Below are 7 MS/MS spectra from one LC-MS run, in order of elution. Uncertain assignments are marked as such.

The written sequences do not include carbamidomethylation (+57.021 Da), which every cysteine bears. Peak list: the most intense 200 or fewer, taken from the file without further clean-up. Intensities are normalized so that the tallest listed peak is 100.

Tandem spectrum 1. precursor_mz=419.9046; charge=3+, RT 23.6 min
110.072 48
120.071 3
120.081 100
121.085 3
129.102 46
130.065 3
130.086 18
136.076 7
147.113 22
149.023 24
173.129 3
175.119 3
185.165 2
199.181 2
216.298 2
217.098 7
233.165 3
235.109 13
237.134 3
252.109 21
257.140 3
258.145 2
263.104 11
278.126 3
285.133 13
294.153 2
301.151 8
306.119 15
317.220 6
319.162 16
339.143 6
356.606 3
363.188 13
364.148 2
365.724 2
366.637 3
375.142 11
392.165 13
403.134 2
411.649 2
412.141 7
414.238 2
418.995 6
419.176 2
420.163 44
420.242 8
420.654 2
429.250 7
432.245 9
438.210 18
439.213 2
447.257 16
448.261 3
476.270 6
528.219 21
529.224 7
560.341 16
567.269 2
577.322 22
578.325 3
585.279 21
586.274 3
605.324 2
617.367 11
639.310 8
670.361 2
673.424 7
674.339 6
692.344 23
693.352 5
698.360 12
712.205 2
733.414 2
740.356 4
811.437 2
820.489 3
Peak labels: 120.081 -> immonium F, 110.072 -> immonium H, 129.102 -> y1-H2O+, 147.113 -> y1+, 252.109 -> b2+, 585.279 -> b5+, 130.086 -> y1-NH3+, 438.210 -> b4+, 560.341 -> y5+, 447.257 -> y4+, 319.162 -> y3+, 698.360 -> b6+, 301.151 -> y3-H2O+, 429.250 -> y4-H2O+, 673.424 -> y6+, 339.143 -> b3+, 121.085 -> immonium F isotope, 820.489 -> y7+, 448.261 -> y4+ isotope, 414.238 -> IKGD internal, 811.437 -> b7+, 439.213 -> b4+ isotope, 567.269 -> b5-H2O+
Proposed sequence: HNSVFLIKGDK [0.99]
Cleavages seen: 8 of 10
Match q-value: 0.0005
Termini: one end was not made by the enzyme

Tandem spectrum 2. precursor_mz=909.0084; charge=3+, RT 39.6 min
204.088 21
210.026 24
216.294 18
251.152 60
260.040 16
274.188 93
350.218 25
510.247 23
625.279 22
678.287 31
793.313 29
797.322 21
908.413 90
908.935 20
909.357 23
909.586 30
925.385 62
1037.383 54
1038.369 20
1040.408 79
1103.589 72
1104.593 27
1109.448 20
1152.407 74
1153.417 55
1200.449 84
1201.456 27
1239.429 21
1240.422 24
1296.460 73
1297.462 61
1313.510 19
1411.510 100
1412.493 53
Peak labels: 1411.510 -> y12+, 274.188 -> y2+, 1200.449 -> b10+, 1040.408 -> b9+, 1152.407 -> y9+, 1296.460 -> y11+, 925.385 -> b8+, 1297.462 -> y11+ isotope, 251.152 -> b2+, 1153.417 -> y9+ isotope, 1037.383 -> y8+, 678.287 -> y5+, 793.313 -> y6+, 1201.456 -> b10+ isotope, 350.218 -> b3+, 1240.422 -> y10+ isotope, 510.247 -> b4+, 625.279 -> b5+, 1239.429 -> y10+, 797.322 -> b7+, 1313.510 -> b11+
Proposed sequence: HLVCN[Deamidated]GDQDCLDGSDEDDCEDVR via the M+1 peak [0.90]
Cleavages seen: 16 of 22

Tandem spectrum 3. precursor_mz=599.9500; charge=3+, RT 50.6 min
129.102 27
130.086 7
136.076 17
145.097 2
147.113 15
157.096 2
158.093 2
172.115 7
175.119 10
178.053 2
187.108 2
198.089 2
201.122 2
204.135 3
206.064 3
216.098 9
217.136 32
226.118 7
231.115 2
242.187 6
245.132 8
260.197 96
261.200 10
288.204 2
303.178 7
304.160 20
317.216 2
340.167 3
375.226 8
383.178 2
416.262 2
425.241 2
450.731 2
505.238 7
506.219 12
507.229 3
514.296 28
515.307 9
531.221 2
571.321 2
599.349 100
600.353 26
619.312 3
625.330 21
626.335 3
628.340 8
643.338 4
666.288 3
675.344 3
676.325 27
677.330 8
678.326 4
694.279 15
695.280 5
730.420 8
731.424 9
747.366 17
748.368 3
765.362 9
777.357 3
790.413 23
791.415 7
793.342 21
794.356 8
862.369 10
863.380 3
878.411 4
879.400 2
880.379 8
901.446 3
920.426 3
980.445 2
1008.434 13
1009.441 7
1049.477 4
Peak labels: 514.296 -> y6+, 129.102 -> y1-H2O+, 790.413 -> y8+, 625.330 -> y7-H2O+, 793.342 -> b7+, 136.076 -> immonium Y, 694.279 -> b6+, 147.113 -> y1+, 1008.434 -> b9+, 862.369 -> b8-H2O+, 880.379 -> b8+, 791.415 -> y8+ isotope, 130.086 -> y1-NH3+, 1009.441 -> b9+ isotope, 695.280 -> b6+ isotope, 643.338 -> y7+, 666.288 -> a6+, 626.335 -> y7-H2O+ isotope, 901.446 -> y9-NH3+, 204.135 -> y2+, 863.380 -> b8-H2O+ isotope, 980.445 -> a9+, 450.731 -> y9-H2O++, 187.108 -> y2-NH3+, 531.221 -> b5+, 198.089 -> GS[Dehydrated]A internal, 317.216 -> y3+
Proposed sequence: DSGRDYVSQFEGS[Dehydrated]ALGK [0.80]

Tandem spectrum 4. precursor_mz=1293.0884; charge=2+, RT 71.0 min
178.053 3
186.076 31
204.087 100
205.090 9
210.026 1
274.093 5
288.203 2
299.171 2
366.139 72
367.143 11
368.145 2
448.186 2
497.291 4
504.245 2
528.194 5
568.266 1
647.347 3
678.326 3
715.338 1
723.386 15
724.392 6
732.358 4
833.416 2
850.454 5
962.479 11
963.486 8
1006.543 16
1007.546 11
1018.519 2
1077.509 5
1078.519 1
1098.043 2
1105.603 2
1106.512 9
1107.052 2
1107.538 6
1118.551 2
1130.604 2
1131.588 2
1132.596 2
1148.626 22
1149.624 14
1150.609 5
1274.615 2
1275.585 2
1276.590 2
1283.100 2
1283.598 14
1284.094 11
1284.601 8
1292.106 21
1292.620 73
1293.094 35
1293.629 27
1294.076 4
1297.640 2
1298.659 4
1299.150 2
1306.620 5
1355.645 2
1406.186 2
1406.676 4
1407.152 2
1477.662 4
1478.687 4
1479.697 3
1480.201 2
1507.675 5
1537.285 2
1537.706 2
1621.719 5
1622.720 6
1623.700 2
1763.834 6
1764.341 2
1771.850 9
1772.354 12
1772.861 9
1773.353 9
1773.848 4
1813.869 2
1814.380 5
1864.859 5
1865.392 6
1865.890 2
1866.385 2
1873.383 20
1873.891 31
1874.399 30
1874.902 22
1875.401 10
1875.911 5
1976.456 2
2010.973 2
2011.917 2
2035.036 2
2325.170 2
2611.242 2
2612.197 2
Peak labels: 1292.106 -> precursor++, 1283.598 -> precursor-NH3++, 962.479 -> y7+, 1284.094 -> precursor-NH3++ isotope, 1106.512 -> b9+, 963.486 -> y7+ isotope, 1284.601 -> precursor-NH3++ 2nd isotope, 1622.720 -> b13+ isotope, 1621.719 -> b13+, 1077.509 -> y8+, 1477.662 -> y11+, 678.326 -> y5+, 1283.100 -> precursor-H2O++, 1078.519 -> a9+
Proposed sequence: ESILFHYTDWVDDQRPENYR via the M+2 peak [0.55]

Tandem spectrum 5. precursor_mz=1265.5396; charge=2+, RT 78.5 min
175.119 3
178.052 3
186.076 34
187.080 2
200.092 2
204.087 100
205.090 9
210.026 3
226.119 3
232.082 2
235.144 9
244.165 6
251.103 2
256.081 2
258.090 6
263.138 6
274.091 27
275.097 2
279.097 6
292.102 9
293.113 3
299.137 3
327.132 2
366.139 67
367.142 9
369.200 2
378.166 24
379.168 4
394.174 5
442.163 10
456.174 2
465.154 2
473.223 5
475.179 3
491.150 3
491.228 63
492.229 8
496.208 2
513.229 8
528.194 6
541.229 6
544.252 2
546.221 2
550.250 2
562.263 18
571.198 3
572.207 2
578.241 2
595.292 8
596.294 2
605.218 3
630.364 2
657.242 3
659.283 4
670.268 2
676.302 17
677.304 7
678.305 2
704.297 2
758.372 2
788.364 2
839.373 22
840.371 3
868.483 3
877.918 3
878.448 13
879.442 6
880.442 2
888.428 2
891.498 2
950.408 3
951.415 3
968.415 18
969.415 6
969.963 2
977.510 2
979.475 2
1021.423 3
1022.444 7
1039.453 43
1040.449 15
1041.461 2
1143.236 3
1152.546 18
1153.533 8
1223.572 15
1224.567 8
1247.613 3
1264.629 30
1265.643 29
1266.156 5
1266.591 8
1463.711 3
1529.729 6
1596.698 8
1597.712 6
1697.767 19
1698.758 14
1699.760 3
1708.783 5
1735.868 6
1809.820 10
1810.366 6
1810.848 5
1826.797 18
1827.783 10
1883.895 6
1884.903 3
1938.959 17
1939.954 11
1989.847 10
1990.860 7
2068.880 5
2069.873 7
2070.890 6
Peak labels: 491.228 -> y4+, 1039.453 -> y9+, 378.166 -> b3+, 839.373 -> y7+, 1697.767 -> y15+, 1826.797 -> y16+, 562.263 -> y5+, 1152.546 -> y10+, 968.415 -> y8+, 676.302 -> y6+, 1223.572 -> y11+, 1040.449 -> y9+ isotope, 1698.758 -> y15+ isotope, 442.163 -> YDY internal, 1989.847 -> y17+, 235.144 -> a2+, 492.229 -> y4+ isotope, 1224.567 -> y11+ isotope, 1596.698 -> y14+, 1990.860 -> y17+ isotope, 677.304 -> y6+ isotope, 1022.444 -> y9-NH3+, 541.229 -> b4+, 1597.712 -> y14+ isotope, 969.415 -> y8+ isotope, 263.138 -> b2+, 279.097 -> YD internal, 258.090 -> PC internal, 473.223 -> y4-H2O+, 394.174 -> y3+, 379.168 -> b3+ isotope, 659.283 -> y6-NH3+, 475.179 -> TD[Dehydrated]EF internal, 840.371 -> y7+ isotope, 1699.760 -> y15+ 2nd isotope, 299.137 -> YY-CO internal, 293.113 -> YE internal, 951.415 -> y8-H2O+ isotope, 950.408 -> y8-H2O+, 1021.423 -> y9-H2O+, 456.174 -> YYE internal, 1041.461 -> y9+ 2nd isotope, 704.297 -> b5+, 251.103 -> YD-CO internal, 678.305 -> y6+ 2nd isotope, 327.132 -> YY internal, 544.252 -> y5-H2O+
Proposed sequence: VYDYYETD[Dehydrated]EFAIAEYNAPCSK [0.55] / VYDYYETDE[Dehydrated]FAIAEYNAPCSK [0.35]

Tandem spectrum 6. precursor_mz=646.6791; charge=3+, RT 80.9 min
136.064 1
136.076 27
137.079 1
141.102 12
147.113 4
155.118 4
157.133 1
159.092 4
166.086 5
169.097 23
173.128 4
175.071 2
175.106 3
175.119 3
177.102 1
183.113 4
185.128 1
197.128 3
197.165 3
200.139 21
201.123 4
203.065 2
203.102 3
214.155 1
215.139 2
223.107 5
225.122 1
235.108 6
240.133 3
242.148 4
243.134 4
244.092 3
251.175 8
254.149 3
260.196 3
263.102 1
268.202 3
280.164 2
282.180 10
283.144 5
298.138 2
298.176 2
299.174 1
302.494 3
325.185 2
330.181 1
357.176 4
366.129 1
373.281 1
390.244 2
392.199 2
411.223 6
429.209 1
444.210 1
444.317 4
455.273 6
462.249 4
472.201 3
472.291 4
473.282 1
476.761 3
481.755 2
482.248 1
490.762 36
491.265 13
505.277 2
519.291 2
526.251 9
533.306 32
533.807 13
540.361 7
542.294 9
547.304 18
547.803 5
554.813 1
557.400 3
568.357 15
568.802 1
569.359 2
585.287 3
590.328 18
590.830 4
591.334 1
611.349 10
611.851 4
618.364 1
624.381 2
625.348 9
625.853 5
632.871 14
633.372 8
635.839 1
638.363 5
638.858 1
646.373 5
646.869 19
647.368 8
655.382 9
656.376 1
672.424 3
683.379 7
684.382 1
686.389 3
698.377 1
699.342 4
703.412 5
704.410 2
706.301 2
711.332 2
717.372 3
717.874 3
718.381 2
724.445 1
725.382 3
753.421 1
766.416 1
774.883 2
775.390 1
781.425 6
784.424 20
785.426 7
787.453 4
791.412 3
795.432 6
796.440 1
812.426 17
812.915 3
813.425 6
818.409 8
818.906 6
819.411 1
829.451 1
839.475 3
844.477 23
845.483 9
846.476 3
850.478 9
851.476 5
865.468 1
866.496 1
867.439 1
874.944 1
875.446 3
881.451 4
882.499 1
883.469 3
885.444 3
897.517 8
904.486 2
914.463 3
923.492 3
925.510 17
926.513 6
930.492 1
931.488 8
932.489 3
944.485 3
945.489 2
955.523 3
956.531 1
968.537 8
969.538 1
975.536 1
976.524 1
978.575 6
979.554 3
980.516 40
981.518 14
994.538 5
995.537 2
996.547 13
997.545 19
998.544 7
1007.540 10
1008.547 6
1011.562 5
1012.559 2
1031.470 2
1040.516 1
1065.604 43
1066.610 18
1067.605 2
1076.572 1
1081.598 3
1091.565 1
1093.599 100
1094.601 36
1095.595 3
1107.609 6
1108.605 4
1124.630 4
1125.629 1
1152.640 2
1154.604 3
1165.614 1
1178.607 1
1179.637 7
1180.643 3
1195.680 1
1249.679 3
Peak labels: 136.076 -> immonium Y, 844.477 -> y8+, 784.424 -> b7+, 1007.540 -> y9+, 655.382 -> b6+, 542.294 -> b5+, 845.483 -> y8+ isotope, 931.488 -> b8+, 785.426 -> b7+ isotope, 1008.547 -> y9+ isotope, 147.113 -> y1+, 787.453 -> y7+, 444.317 -> y4+, 557.400 -> y5+, 260.196 -> y2+, 932.489 -> b8+ isotope, 1154.604 -> y10+, 914.463 -> b8-NH3+, 672.424 -> y6+, 766.416 -> b7-H2O+, 137.079 -> immonium Y isotope, 429.209 -> b4+, 568.802 -> y10-H2O++, 373.281 -> y3+
Proposed sequence: KN[Deamidated]QGILEFYGDDIALLK [0.55] / KNQ[Deamidated]GILEFYGDDIALLK [0.40]

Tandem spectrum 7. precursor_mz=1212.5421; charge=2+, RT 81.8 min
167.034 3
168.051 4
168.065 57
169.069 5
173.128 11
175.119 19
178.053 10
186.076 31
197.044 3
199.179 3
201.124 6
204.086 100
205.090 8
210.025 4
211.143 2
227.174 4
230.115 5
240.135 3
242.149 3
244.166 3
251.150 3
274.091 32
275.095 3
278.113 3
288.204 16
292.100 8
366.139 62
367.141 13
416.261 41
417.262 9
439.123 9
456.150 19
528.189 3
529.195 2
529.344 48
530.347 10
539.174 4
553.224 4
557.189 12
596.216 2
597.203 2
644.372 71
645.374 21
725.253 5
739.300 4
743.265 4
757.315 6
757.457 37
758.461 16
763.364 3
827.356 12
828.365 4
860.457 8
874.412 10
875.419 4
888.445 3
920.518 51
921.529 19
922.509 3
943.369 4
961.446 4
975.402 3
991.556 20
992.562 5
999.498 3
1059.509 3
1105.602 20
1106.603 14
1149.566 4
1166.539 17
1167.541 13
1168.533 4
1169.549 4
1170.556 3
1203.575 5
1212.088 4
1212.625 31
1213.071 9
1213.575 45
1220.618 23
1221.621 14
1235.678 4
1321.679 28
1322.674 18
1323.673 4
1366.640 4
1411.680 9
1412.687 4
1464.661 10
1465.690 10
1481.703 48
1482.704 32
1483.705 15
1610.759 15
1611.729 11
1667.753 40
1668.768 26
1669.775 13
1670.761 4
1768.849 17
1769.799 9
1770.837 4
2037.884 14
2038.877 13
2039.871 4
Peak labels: 644.372 -> y5+, 920.518 -> y7+, 529.344 -> y4+, 1481.703 -> y12+, 416.261 -> y3+, 1667.753 -> y14+, 757.457 -> y6+, 1482.704 -> y12+ isotope, 1321.679 -> y11+, 1668.768 -> y14+ isotope, 1220.618 -> y10+, 645.374 -> y5+ isotope, 991.556 -> y8+, 1105.602 -> y9+, 456.150 -> WN[Ammonia-loss]GD internal, 175.119 -> y1+, 921.529 -> y7+ isotope, 1322.674 -> y11+ isotope, 288.204 -> y2+, 758.461 -> y6+ isotope, 1483.705 -> y12+ 2nd isotope, 1610.759 -> y13+, 1221.621 -> y10+ isotope, 2037.884 -> y18+, 1106.603 -> y9+ isotope, 2038.877 -> y18+ isotope, 1669.775 -> y14+ 2nd isotope, 173.128 -> a2+, 530.347 -> y4+ isotope, 1464.661 -> y12-NH3+, 417.262 -> y3+ isotope, 201.124 -> b2+, 757.315 -> b7+, 992.562 -> y8+ isotope, 1323.673 -> y11+ 2nd isotope, 2039.871 -> y18+ 2nd isotope, 943.369 -> b9+, 739.300 -> b7-H2O+, 242.149 -> IQ internal
Proposed sequence: SLWN[Ammonia-loss]GDTGECTDNAYIDIQLR [0.70]

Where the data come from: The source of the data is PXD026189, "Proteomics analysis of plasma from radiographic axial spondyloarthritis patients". The analysed material came from Homo sapiens. Experimental condition: material: depleted plasma; treatment: adalimumab; clinical group: axial spondyloarthritis, non-responder. For digestion, trypsin was used. The mass spectrometer was Q Exactive HF.